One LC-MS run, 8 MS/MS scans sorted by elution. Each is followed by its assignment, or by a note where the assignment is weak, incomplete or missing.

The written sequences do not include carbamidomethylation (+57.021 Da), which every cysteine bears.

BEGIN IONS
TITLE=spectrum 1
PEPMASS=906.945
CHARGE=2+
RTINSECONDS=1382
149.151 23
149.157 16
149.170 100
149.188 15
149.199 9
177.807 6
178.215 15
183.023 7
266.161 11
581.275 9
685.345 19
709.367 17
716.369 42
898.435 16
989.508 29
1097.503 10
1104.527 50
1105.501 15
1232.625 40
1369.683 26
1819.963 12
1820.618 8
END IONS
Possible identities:
  DSLQHKDSSVPNTGTAR (90%)
Theoretical neutral mass: 1811.8762 Da; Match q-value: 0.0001
Annotated peaks: {"y7": 716.369, "y10": 989.508, "y11": 1104.527, "y12": 1232.625, "y13": 1369.683, "y13++": 685.345, "b5": 581.275, "b6": 709.367, "precursor-NH3++": 898.435, "internal HK": 266.161}

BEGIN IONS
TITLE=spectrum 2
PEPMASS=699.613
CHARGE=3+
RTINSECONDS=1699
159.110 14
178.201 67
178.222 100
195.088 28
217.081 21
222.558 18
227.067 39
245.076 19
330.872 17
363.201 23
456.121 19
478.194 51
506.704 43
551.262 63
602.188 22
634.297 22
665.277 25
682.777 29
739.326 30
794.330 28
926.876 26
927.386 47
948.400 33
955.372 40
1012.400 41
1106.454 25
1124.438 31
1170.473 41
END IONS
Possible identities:
  EDSCQLGHSAGPCM[Oxidation]GMTSR (90%)
Theoretical neutral mass: 2095.8180 Da; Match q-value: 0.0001
Annotated peaks: {"y3": 363.201, "y5": 551.262, "y8": 955.372, "y8++": 478.194, "y9": 1012.400, "y9++": 506.704, "y11": 1170.473, "y13++": 682.777, "y14++": 739.326, "y17++": 926.876, "b2": 245.076, "y6-CH4SO": 634.297, "y9-CH4SO": 948.400, "y15-H2O++": 794.330, "b2-H2O": 227.067, "b5-H2O": 602.188, "b11-H2O": 1124.438, "a2": 217.081, "internal GH": 195.088, "y17++ M+1": 927.386}

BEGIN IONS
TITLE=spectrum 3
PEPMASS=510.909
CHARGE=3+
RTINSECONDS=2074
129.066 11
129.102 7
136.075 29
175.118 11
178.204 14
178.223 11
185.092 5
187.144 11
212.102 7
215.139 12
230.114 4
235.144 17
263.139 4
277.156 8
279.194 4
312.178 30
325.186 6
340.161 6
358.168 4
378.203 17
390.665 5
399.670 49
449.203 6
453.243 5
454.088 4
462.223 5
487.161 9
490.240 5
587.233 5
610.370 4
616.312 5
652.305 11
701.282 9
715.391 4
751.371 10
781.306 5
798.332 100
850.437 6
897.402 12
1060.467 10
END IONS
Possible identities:
  GAQTLYVPNCDHR (99%)
Theoretical neutral mass: 1529.7045 Da; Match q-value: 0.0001
Annotated peaks: {"y1": 175.118, "y2": 312.178, "y4": 587.233, "y5": 701.282, "y6": 798.332, "y6++": 399.670, "y7": 897.402, "y7++": 449.203, "y8": 1060.467, "b2": 129.066, "b4": 358.168, "y6-NH3": 781.306, "y6-H2O++": 390.665, "b4-H2O": 340.161, "b5-H2O": 453.243, "b6-H2O": 616.312, "internal TL-CO": 187.144, "internal PN": 212.102, "internal TL": 215.139, "internal QT": 230.114, "internal YV-CO": 235.144, "internal YV": 263.139, "internal LY": 277.156, "internal TLY": 378.203, "internal PNCD": 487.161, "immonium Y": 136.075}

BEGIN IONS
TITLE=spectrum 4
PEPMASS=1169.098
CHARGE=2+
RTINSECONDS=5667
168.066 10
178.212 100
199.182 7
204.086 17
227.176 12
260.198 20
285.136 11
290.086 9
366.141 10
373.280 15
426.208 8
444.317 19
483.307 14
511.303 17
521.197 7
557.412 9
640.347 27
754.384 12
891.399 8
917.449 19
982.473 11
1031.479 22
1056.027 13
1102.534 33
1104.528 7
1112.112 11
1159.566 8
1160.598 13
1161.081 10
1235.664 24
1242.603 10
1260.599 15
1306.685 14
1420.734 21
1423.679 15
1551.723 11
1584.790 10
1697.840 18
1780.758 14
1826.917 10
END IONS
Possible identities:
  IIFHENYNAGTYQNDIALIK (99%)
Theoretical neutral mass: 2336.1801 Da; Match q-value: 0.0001
Annotated peaks: {"y2": 260.198, "y3": 373.280, "y4": 444.317, "y5": 557.412, "y11": 1235.664, "y12": 1306.685, "y13": 1420.734, "y15": 1697.840, "y16": 1826.917, "y17++": 982.473, "y18++": 1056.027, "b2": 227.176, "b4": 511.303, "b5": 640.347, "b6": 754.384, "b7": 917.449, "b8": 1031.479, "b9": 1102.534, "b10": 1159.566, "b11": 1260.599, "b12": 1423.679, "b13": 1551.723, "b15": 1780.758, "b11-H2O": 1242.603, "a2": 199.182, "a4": 483.307, "precursor-NH3++": 1160.598, "internal FH": 285.136, "internal ENYN": 521.197}

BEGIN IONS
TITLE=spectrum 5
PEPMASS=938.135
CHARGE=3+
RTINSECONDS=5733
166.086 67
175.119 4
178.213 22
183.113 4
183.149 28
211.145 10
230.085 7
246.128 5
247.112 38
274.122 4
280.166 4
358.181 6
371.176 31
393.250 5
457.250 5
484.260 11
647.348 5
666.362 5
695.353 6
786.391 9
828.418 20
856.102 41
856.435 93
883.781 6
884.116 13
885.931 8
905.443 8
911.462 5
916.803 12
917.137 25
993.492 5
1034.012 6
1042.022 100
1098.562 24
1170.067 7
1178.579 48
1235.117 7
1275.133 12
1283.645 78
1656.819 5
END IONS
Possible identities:
  VM[Oxidation]PICLPSKDYAEVGRVGYVSGWGR (90%)
Theoretical neutral mass: 2811.3836 Da; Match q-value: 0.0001
Annotated peaks: {"y1": 175.119, "y15++": 828.418, "y16++": 885.931, "y18++": 993.492, "y19++": 1042.022, "y20++": 1098.562, "y21++": 1178.579, "y22++": 1235.117, "y23++": 1283.645, "y23+++": 856.102, "b2": 247.112, "b4": 457.250, "y21-NH3++": 1170.067, "y23-NH3++": 1275.133, "b2-CH4SO": 183.113, "b3-CH4SO": 280.166, "b4-CH4SO": 393.250, "b6-CH4SO": 666.362, "precursor-CH4SO+++": 916.803, "internal PI-CO": 183.149, "internal PI": 211.145, "internal IC-CO": 246.128, "internal IC": 274.122, "internal M[Oxidation]PI": 358.181, "internal PIC": 371.176, "internal PICL": 484.260, "y23+++ M+1": 856.435, "precursor-CH4SO+++ M+1": 917.137}

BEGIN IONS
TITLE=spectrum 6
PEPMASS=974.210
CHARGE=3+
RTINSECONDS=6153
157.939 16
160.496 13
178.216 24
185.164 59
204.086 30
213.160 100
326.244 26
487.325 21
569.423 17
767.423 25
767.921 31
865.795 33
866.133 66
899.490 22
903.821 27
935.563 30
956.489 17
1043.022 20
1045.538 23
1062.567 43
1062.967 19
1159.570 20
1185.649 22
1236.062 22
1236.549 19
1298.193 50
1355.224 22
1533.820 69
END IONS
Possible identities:
  LVIPEGKQVFLYPEKDEPTHILNIK (60%)
Annotated peaks: {"y4": 487.325, "y8": 935.563, "y13": 1533.820, "y13++": 767.423, "y22++": 1298.193, "y22+++": 865.795, "b2": 213.160, "b3": 326.244, "a2": 185.164, "y13++ M+1": 767.921, "y22+++ M+1": 866.133}

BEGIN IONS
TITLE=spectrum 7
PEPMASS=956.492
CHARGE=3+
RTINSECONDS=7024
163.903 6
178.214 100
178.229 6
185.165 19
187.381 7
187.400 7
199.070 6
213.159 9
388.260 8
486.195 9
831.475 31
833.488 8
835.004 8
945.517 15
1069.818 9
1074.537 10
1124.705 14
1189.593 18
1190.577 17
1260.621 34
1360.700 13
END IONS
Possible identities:
  LYKVSNGAGTMSVSLVADENPFAQGALK (60%)
Annotated peaks: {"y4": 388.260, "y8": 831.475, "y9": 945.517, "y10": 1074.537, "y11": 1189.593, "y12": 1260.621}

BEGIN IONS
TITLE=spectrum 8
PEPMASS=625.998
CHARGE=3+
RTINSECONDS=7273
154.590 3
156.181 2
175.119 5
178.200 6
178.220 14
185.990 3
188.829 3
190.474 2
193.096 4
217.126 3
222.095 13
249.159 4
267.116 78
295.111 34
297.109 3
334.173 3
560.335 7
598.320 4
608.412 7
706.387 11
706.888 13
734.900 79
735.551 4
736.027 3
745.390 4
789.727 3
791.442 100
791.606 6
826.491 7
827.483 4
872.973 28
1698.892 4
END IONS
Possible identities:
  MYLGYEYITAIRNLR (90%)
Theoretical neutral mass: 1874.9713 Da; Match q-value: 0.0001
Annotated peaks: {"y1": 175.119, "y9++": 560.335, "y11++": 706.387, "y12++": 734.900, "y13++": 791.442, "y14++": 872.973, "b2": 295.111, "y7-NH3": 826.491, "a2": 267.116, "y11++ M+1": 706.888}

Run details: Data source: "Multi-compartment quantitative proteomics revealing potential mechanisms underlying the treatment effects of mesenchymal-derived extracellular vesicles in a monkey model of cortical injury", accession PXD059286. Biological source: Macaca mulatta. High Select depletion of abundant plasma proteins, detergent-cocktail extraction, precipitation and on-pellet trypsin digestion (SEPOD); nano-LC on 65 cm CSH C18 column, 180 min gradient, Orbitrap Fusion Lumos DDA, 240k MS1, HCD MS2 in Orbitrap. Sample details: material: depleted plasma; health: cortical injury of primary motor cortex; time: 14 days after injury (before second infusion). Cleaved with trypsin. Instrument: Orbitrap Fusion Lumos, HCD.